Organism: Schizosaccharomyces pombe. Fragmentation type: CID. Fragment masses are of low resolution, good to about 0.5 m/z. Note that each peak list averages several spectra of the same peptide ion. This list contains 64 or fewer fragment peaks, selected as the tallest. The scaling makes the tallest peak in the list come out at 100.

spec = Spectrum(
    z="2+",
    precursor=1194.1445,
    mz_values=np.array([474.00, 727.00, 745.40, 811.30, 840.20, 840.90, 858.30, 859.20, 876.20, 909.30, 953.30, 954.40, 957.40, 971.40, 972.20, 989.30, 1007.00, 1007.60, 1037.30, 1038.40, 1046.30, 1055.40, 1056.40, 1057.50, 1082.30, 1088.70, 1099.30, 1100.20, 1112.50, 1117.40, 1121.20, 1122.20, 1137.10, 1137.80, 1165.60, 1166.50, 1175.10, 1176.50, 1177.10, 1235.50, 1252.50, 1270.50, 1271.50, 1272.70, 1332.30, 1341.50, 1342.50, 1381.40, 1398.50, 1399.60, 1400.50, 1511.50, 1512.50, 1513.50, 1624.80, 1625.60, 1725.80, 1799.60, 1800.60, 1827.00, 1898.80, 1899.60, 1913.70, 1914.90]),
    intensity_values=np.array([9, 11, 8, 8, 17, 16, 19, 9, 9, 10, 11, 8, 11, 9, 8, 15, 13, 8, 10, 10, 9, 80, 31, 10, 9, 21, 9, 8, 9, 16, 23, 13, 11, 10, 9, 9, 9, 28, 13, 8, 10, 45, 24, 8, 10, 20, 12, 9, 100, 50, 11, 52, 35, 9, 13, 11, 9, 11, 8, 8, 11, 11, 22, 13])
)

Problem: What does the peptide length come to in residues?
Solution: The peptide is 22 residues long.

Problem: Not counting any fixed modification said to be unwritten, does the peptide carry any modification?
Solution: No, none to report.

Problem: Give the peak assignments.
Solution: 1055.40 y9, 1270.50 y11, 1341.50 y12, 1398.50 y13, 1511.50 y14, 1624.80 y15, 1725.80 y16, 1913.70 y18, 957.40 y18++, 1007.00 y19++, 1137.10 y21++, 474.00 b4, 876.20 b8, 989.30 b9, 1046.30 b10, 1117.40 b11, 1799.60 b17, 1898.80 b18, 811.30 y7-H2O, 1037.30 y9-H2O, 1038.40 y9-NH3, 1252.50 y11-H2O, 858.30 b8-H2O, 971.40 b9-H2O, 1099.30 b11-H2O, 1056.40 y9 isotope, 1271.50 y11 isotope, 1342.50 y12 isotope, 1399.60 y13 isotope, 1512.50 y14 isotope, 1800.60 b17 isotope

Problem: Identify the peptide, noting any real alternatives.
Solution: NPYVSTTILGASKPEQIVENVK - firm

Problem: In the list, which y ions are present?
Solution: y9, y11, y12, y13, y14, y15, y16, y18, y19 and y21.

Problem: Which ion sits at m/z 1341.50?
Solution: m/z 1341.50 is due to y12, that is, the last 12 residues (ASKPEQIVENVK), charge 1+.